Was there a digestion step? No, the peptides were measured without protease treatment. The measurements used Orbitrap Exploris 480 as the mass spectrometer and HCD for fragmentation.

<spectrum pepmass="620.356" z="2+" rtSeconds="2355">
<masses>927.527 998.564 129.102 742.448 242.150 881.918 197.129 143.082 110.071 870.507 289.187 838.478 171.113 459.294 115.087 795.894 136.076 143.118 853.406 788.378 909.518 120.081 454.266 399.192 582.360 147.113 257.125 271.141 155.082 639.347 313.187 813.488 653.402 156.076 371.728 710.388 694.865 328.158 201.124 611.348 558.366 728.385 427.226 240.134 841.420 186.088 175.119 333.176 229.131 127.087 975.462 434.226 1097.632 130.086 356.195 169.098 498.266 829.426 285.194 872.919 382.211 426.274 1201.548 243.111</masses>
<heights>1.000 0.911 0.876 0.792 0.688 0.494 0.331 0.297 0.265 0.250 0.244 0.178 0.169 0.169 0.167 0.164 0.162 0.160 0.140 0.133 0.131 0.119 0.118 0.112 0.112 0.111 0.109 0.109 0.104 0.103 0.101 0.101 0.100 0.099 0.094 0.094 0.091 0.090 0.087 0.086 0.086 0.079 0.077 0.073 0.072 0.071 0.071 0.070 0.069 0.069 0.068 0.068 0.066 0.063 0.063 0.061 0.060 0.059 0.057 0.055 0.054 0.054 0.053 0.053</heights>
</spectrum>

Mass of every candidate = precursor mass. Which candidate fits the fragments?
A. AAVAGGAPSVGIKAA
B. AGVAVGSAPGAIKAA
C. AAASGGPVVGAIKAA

A
Matched b and y ions by option: 15 for A, 2 for B and 4 for C.

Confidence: high, 99%
Peak identities: {"115.087": "a2", "143.082": "b2", "143.118": "internal AV-28", "169.098": "internal AP", "171.113": "internal AV", "186.088": "internal AGG", "242.150": "b3", "257.125": "internal AGGA", "285.194": "a4", "289.187": "y3", "313.187": "b4", "371.728": "y8(2+)", "427.226": "b6", "454.266": "internal PSVGI", "459.294": "y5", "498.266": "b7", "558.366": "y6", "582.360": "internal PSVGIK", "611.348": "precursor-18(2+)", "742.448": "y8", "813.488": "y9", "870.507": "y10", "909.518": "y11-18", "927.527": "y11", "998.564": "y12", "1097.632": "y13"}